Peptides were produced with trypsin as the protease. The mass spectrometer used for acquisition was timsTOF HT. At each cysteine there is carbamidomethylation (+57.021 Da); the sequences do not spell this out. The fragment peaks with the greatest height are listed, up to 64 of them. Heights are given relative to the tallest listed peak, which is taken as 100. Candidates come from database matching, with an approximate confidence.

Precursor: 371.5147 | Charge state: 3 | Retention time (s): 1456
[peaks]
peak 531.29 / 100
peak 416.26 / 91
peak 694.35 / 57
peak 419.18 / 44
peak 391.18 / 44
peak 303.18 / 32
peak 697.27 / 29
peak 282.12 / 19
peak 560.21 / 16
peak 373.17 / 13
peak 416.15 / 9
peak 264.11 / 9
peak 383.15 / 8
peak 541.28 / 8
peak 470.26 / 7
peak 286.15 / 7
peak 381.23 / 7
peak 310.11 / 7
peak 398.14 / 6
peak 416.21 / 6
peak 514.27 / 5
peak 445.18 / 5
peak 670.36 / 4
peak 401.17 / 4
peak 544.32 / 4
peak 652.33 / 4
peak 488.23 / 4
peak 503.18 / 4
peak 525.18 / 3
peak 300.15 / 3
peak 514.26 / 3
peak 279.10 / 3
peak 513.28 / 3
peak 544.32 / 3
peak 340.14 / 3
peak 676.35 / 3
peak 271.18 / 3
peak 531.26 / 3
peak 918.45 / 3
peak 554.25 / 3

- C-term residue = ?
  Arginine, R.

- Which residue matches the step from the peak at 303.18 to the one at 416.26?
  The spacing of 113.08 matches leucine or isoleucine (L/I), whose residue mass is 113.08.

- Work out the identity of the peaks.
  y3 303.18 | y4 416.26 | y5 531.29 | y6 694.35 | y7^2+ 416.21 | y8 918.45 | y9^2+ 488.23 | b3 282.12 | b4 419.18 | b6 697.27 | y3-NH3 286.15 | y5-H2O 513.28 | y5-NH3 514.26 | y6-H2O 676.35 | b3-H2O 264.11 | b4-H2O 401.17 | b6-H2O^2+ 340.14 | a4 391.18 | internal YD 279.10 | internal DLA 300.15 | internal GSHY 445.18

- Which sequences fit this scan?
  HGSHYDLAGR, probability 99%

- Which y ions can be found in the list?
  y3, y4, y5, y6, y7, y8 and y9.